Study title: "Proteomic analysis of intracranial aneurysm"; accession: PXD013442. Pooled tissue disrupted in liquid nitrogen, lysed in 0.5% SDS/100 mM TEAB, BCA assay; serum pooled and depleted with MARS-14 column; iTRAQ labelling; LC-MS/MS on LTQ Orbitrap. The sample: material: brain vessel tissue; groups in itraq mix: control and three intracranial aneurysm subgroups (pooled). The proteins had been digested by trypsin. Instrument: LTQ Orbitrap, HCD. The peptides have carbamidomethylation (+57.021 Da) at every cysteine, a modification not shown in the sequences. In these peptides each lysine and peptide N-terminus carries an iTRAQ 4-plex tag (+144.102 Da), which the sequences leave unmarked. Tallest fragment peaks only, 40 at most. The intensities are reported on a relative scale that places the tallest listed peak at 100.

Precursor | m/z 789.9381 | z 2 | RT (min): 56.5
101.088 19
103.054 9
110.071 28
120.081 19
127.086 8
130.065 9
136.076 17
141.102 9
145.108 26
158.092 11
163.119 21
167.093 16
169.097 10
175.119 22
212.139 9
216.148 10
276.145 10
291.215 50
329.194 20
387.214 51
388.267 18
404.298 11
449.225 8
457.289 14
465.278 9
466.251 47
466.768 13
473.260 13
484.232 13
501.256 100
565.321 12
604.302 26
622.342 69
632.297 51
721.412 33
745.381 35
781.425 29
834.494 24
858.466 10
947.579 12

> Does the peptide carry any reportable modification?
No.

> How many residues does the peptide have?
14 residues.

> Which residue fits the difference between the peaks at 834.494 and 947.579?
The step is 113.085; leucine or isoleucine (L/I) has residue mass 113.084 and matches it.

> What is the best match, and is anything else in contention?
{"AGNNMLLVGVHGPR": 0.99}

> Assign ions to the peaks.
110.07 imm. H, 145.11 intact tag, 158.09 y1-NH3, 175.12 y1, 216.15 b1, 329.19 y3, 387.21 b3, 449.23 y4-NH3, 466.25 y4, 473.26 a4, 484.23 b4-NH3, 501.26 b4, 565.32 y5, 604.30 a5, 622.34 y6, 632.30 b5, 721.41 y7, 745.38 b6, 781.43 p-NH3++, 834.49 y8, 858.47 b7, 947.58 y9

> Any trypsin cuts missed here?
None.

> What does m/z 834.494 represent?
m/z 834.494, ion y8, the last 8 residues (LVGVHGPR), charge 1+.

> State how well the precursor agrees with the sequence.
The expected m/z is 789.9364, making the error +2.2 ppm.

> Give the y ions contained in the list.
y1, y3, y4, y5, y6, y7, y8 and y9.